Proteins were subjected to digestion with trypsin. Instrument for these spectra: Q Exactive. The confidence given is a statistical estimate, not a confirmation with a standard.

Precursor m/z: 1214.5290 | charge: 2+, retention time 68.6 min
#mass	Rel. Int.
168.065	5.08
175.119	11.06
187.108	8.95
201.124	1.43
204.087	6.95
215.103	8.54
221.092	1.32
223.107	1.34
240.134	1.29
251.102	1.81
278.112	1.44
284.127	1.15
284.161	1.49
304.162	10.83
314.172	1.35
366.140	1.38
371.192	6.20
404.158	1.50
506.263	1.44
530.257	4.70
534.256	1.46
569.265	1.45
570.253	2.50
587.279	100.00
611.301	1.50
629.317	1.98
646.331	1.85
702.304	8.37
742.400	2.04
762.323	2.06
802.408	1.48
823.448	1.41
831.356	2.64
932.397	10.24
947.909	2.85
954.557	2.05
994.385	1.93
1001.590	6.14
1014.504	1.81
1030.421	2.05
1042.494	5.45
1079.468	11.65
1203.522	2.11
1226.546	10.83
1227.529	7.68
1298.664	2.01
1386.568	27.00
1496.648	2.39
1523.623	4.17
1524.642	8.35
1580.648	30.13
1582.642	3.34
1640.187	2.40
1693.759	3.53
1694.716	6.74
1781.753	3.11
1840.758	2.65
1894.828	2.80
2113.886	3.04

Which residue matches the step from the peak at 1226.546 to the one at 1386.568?
Gap: 160.022 | Match: cysteine (C) with carbamidomethylation | Residue mass: 160.031

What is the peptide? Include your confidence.
- DVVGYNSLGHC[Carbamidomethyl]FFTEDGPEER (prob. 0.99)

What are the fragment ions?
175.119 y1 | 187.108 a2 | 201.124 int SL | 215.103 b2 | 221.092 int GY | 278.112 int YN | 284.127 int GPE | 304.162 y2 | 314.172 b3 | 371.192 b4 | 506.263 a5 | 530.257 y4 | 534.256 b5 | 569.265 y5-H2O | 570.253 y5-NH3 | 587.279 y5 | 702.304 y6 | 762.323 y12++ | 831.356 y7 | 932.397 y8 | 947.909 y16++ | 1014.504 a10 | 1042.494 b10 | 1079.468 y9 | 1226.546 y10 | 1386.568 y11 | 1496.648 b13 | 1523.623 y12 | 1580.648 y13 | 1894.828 y16

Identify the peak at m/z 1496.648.
m/z 1496.648 is assigned as b13, that is, the first 13 residues (DVVGYNSLGHCFF), charge 1+.